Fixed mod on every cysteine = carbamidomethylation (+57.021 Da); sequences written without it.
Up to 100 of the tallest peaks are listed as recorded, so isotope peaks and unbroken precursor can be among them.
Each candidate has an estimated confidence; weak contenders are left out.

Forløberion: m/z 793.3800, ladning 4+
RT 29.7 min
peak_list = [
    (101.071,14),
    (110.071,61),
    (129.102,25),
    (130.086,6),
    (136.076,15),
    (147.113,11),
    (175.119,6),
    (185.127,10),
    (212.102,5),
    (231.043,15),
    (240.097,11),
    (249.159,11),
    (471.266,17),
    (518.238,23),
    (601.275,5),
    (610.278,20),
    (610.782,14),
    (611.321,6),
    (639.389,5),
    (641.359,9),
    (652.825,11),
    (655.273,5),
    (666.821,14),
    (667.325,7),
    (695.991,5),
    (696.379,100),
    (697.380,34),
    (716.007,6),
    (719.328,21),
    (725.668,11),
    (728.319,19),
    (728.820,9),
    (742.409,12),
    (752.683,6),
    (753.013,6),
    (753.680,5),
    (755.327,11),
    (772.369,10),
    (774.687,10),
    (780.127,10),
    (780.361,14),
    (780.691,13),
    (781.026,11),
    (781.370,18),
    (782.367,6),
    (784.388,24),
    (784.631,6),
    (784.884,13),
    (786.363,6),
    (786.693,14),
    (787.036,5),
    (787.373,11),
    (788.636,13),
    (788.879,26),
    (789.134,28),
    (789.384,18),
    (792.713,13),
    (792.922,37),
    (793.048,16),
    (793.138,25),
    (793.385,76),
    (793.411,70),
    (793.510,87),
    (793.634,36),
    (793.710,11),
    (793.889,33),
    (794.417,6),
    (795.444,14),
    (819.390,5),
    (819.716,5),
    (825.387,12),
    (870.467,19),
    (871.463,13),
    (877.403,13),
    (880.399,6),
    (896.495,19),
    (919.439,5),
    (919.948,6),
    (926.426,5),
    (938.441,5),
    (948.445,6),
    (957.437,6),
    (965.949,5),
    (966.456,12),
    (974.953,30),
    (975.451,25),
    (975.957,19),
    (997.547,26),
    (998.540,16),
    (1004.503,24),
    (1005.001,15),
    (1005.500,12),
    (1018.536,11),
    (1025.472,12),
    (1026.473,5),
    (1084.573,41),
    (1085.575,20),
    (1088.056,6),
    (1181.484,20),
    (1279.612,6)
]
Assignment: EQAGRGPNQSHGIGTASWNHSTTVPQPQAR via the M+1 peak
Estimated confidence: highly likely
Calculated mass: 3168.5198 Da
Bond coverage: 14 of 29
Source protein: Homeobox and leucine zipper protein Homez (HOMEZ, Q8IX15)
Location: 231-260
Organism: Homo sapiens
Neutral mass: 3169.491 Da (M+1 peak)
Order not shown by the fragments: E1-Q9, G14-A16, S17-N19, P25-Q26, P27-A29
Peak labels: 101.071: imm(Q), 110.071: imm(H), 175.119: y1, 212.102: PN internal, 240.097: b2-18, 471.266: y4, 601.275: b12-18(2+), 610.278: b12(2+), 610.782: b12(2+) isotope, 611.321: y11(2+), 666.821: b13(2+), 667.325: b13(2+) isotope, 695.991: b20(3+), 696.379: y6, 697.380: y6 isotope, 772.369: b16-18(2+), 781.370: b16(2+), 788.636: prec-18(4+), 788.879: prec-17(4+), 789.134: prec-17(4+) isotope, 789.384: prec-17(4+) 2nd isotope, 793.138: prec(4+), 793.385: prec(4+) isotope, 793.634: prec(4+) 2nd isotope, 793.889: prec(4+) 3rd isotope, 795.444: y7, 825.387: b24(3+), 896.495: y8, 919.439: y17(2+), 919.948: y17(2+) isotope, 938.441: b9, 965.949: b19-18(2+), 966.456: b19-18(2+) isotope, 974.953: b19(2+), 975.451: b19(2+) isotope, 975.957: b19(2+) 2nd isotope, 997.547: y9, 1004.503: y19(2+), 1005.001: y19(2+) isotope, 1005.500: y19(2+) 2nd isotope, 1025.472: b10, 1026.473: b10 isotope, 1084.573: y10, 1085.575: y10 isotope

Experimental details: Sample: Homo sapiens. Sample details: strain: HEK293; material: cells; extract: total proteome; method: SILAC labelling; fraction: 02. The digestion used trypsin. The method of fragmentation was HCD.